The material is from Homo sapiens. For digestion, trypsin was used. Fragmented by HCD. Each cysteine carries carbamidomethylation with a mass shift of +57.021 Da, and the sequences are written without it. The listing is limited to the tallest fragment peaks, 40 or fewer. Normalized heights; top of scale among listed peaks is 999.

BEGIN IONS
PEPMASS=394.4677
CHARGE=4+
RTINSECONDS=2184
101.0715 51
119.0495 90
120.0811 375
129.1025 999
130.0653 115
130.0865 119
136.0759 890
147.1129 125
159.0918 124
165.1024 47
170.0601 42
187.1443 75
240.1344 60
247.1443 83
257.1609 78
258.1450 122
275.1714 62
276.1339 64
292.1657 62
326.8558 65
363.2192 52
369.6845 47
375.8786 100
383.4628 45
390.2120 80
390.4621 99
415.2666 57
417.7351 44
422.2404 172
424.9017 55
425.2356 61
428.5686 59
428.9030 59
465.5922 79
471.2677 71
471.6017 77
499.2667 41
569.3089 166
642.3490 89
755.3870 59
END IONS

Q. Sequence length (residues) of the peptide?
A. 12 residues long.

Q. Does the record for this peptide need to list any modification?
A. No, none to report.

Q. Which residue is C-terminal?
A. Lysine, K.

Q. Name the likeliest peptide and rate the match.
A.
1. YKTGKNKWFFQK - 99%

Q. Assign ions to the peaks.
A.
ion	m/z
Imm-Q	101.0715
Imm-F	120.0811
y1-H2O	129.1025
y1-NH3	130.0865
Imm-Y	136.0759
y1	147.1129
Imm-W	159.0918
y2-H2O	257.1609
y2-NH3	258.1450
y2	275.1714
internal FQ	276.1339
b2	292.1657
y5-NH3 2+	369.6845
y8 3+	375.8786
precursor-NH3 4+	390.2120
precursor-NH3 4+ isotope	390.4621
internal KTGK	415.2666
y3	422.2404
y10 3+	428.5686
y10 3+ isotope	428.9030
y11 3+	471.2677
y11 3+ isotope	471.6017
y7 2+	499.2667
y4	569.3089
y10 2+	642.3490
y5	755.3870

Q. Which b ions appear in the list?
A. b2.

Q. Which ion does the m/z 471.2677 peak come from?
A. Identity of m/z 471.2677: y11 3+ - the last 11 residues (KTGKNKWFFQK), charge 3+.